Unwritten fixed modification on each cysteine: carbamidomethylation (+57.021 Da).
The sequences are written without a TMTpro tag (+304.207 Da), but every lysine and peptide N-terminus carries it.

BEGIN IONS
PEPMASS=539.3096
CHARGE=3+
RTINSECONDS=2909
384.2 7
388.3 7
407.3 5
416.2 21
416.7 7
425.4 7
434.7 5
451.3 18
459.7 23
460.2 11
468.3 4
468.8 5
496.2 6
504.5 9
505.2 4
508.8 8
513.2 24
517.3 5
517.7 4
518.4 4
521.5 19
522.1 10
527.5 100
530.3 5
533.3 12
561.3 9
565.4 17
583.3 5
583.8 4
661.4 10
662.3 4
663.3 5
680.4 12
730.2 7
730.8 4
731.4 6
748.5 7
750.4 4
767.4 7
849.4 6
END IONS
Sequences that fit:
#1 TALASTSDNK 99%
Modifications: only the fixed ones; Chemical formula: C56[13C]14H120N14[15N]4O24; Theoretical neutral mass: 1614.9074 Da; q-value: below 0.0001; Precursor neutral mass: 1614.907 Da; Order taken from the database: T1-A4
Identified fragments: y4++ at 384.2; b6-H2O++ at 416.2; y5++ at 434.7; y1 at 451.3; b7-H2O++ at 459.7; b7++ at 468.8; p-H2O+++ at 533.3; y8-H2O++ at 561.3; y2 at 565.4; b9++ at 583.3; b4 at 661.4; y3 at 680.4; b5 at 748.5; y4-NH3 at 750.4; y4 at 767.4; b6 at 849.4

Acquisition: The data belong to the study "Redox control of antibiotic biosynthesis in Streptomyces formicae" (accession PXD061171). The biological source of the sample is Streptomyces formicae. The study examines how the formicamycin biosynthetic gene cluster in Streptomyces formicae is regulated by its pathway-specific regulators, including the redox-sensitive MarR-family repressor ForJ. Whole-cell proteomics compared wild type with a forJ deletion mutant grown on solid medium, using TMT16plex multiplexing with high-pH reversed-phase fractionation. Sample details: material: whole-cell biomass; medium: SFM agar; time: 5 days growth. The proteins had been digested by trypsin. Recorded with CID fragmentation (instrument: Orbitrap Eclipse). MS2 resolution: low (0.5 m/z tolerance).